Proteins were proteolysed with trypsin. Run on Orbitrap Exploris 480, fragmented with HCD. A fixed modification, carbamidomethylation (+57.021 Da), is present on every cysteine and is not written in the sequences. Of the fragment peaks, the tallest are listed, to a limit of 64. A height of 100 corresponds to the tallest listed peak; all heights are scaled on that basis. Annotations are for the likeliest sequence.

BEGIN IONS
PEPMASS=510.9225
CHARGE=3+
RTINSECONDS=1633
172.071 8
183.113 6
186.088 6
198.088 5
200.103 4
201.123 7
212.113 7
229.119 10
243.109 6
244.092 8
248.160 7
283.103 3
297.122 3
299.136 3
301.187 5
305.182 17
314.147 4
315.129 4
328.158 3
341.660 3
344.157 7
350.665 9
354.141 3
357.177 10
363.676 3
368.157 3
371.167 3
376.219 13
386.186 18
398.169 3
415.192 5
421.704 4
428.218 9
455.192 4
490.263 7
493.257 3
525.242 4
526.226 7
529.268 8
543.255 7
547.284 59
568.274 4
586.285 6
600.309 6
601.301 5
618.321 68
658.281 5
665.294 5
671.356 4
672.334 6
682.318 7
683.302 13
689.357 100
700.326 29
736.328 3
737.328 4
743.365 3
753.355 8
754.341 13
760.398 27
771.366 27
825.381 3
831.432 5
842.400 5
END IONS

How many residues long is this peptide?
Residue count: 17.

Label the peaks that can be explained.
int GN 172.071
int NA 186.088
int QA 200.103
a2 201.123
b2 229.119
int GNA 243.109
int DQ 244.092
y2 248.160
y3 305.182
int GNAA 314.147
int DQA 315.129
int ATGN 344.157
b3 357.177
y4 376.219
b4 428.218
y5 490.263
b5 529.268
y6 547.284
b6-H2O 568.274
b6 586.285
y7-H2O 600.309
y7-NH3 601.301
y7 618.321
y8-H2O 671.356
y8-NH3 672.334
b7-H2O 682.318
b7-NH3 683.302
y8 689.357
b7 700.326
y9-NH3 743.365
b8-H2O 753.355
b8-NH3 754.341
y9 760.398
b8 771.366
b9-NH3 825.381
y10 831.432
b9 842.400

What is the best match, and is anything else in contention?
LDQATGNAAAAGNAGTK
ID confidence: 0.99

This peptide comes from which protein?
Attacin C-terminal domain-containing protein (RvY_18006-1, A0A1D1W471, Ramazzottius varieornatus), residues 243 to 259.

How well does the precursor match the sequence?
The calculated m/z is 510.9217, so the error is +1.5 ppm.

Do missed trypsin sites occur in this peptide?
No, none.